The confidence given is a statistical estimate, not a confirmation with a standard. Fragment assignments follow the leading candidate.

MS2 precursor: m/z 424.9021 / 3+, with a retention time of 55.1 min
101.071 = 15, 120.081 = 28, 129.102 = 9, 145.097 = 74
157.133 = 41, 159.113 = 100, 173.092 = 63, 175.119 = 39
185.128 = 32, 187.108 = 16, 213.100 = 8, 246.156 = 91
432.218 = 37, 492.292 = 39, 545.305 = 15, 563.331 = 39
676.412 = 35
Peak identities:
175.119  y1
246.156  y2
432.218  y4
545.305  y5
187.108  b2
159.113  a2
157.133  int(LA-CO)
185.128  int(LA)
101.071  imm Q
Possible sequences:
- SVLASAAQLADAR (confidence 90%)
Error: +0.9 ppm
Cleavages seen: 5 of 12
Precursor neutral mass: 1271.684 Da

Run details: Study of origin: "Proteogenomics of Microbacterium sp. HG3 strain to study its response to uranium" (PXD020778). The sample is from Microbacterium sp. Experimental condition: strain: HG3. The digestion used trypsin. What were the spectra measured on? Q Exactive HF.